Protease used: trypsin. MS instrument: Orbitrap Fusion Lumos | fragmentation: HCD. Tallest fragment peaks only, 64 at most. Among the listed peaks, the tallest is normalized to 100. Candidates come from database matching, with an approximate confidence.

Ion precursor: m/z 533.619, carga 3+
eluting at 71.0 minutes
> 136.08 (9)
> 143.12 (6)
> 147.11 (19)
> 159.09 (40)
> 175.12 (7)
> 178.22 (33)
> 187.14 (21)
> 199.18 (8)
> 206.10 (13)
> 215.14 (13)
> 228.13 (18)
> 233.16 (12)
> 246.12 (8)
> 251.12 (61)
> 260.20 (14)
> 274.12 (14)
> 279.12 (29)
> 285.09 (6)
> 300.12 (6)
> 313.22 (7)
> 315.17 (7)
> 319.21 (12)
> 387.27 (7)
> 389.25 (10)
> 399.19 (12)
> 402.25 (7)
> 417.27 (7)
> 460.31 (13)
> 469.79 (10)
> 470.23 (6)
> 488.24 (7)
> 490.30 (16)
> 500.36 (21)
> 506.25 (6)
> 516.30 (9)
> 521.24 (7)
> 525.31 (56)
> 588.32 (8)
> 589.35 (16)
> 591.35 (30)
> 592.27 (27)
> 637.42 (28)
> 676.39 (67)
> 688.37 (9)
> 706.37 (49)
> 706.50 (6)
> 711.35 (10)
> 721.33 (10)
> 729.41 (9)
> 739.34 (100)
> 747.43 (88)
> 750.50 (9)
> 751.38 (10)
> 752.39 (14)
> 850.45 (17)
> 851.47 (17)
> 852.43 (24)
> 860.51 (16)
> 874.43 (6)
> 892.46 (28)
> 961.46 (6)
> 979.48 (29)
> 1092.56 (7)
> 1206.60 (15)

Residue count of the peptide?
Length: 13 residues.

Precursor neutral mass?
M = (m/z − 1.00728) × 3 = 1597.835 Da.

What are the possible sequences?
K(gg)YDAFLASESLIK 0.99

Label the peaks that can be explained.
147.11 is y1, 260.20 is y2, 187.14 is y3++, 460.31 is y4, 589.35 is y5, 676.39 is y6, 747.43 is y7, 860.51 is y8, 521.24 is b3, 592.27 is b4, 739.34 is b5, 852.43 is b6, 729.41 is y7-H2O, 588.32 is y11-H2O++, 721.33 is b5-H2O, 711.35 is a5, 136.08 is imm. Y

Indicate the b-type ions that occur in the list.
b3, b4, b5 and b6.

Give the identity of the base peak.
The identity of the m/z 739.34 peak is b5: the first 5 residues (KYDAF), charge 1+.

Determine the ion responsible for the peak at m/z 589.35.
The ion y5 gives the peak at m/z 589.35; it corresponds to the last 5 residues (ESLIK), charge 1+.

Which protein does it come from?
Large ribosomal subunit protein uL1 (RPL10A, P62906), residues 106 to 118.